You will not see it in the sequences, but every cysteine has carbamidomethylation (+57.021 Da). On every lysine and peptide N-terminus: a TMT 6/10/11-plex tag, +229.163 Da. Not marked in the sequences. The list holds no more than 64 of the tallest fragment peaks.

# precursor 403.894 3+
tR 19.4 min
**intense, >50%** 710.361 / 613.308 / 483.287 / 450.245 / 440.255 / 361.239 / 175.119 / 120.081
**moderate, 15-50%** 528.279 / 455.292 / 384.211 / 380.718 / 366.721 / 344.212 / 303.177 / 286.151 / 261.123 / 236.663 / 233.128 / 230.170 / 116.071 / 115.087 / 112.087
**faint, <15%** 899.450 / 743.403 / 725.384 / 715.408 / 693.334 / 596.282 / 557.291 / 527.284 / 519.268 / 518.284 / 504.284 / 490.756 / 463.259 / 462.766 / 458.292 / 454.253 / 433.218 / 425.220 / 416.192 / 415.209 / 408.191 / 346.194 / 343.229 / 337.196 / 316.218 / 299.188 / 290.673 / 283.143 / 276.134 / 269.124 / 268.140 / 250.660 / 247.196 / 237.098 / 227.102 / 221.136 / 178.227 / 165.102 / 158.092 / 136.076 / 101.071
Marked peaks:
| m/z | ion |
|---|---|
| 175.119 | y1 +R |
| 303.177 | y2 +Q |
| 450.245 | y3 +F |
| 613.308 | y4 +Y |
| 710.361 | y5 +P |
| 344.212 | b1 +N |
| 250.660 | b2²⁺ +R |
| 299.188 | b3²⁺ +P |
| 380.718 | b4²⁺ +Y |
| 454.253 | b5²⁺ +F |
| 518.284 | b6²⁺ +Q |
| 158.092 | y1-NH3 |
| 286.151 | y2-NH3 |
| 433.218 | y3-NH3 |
| 596.282 | y4-NH3 |
| 693.334 | y5-NH3 |
| 425.220 | y6-NH3²⁺ |
| 483.287 | b2-NH3 |
| 290.673 | b3-NH3²⁺ |
| 743.403 | b4-NH3 |
| 316.218 | a1 |
| 233.128 | int(PY-CO) |
| 261.123 | int(PY) |
| 276.134 | int(FQ) |
| 408.191 | int(PYF) |
| 101.071 | imm(Q) |
| 112.087 | imm(R-NH3) |
| 120.081 | imm(F) |
| 136.076 | imm(Y) |
| 230.170 | intact tag |
Candidate sequences:
* NRPYFQR [0.99]
Intensity explained: 62%
Cleavages seen: 6 of 6
Precursor neutral mass: 1208.660 Da
Stretches of unproven order: none

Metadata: The sample analysed here came from Rattus norvegicus. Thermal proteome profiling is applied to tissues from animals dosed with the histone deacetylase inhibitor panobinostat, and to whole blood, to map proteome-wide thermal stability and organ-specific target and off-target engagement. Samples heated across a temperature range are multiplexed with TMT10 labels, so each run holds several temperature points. Proteins were subjected to digestion with trypsin. Data were collected with HCD fragmentation on Q Exactive.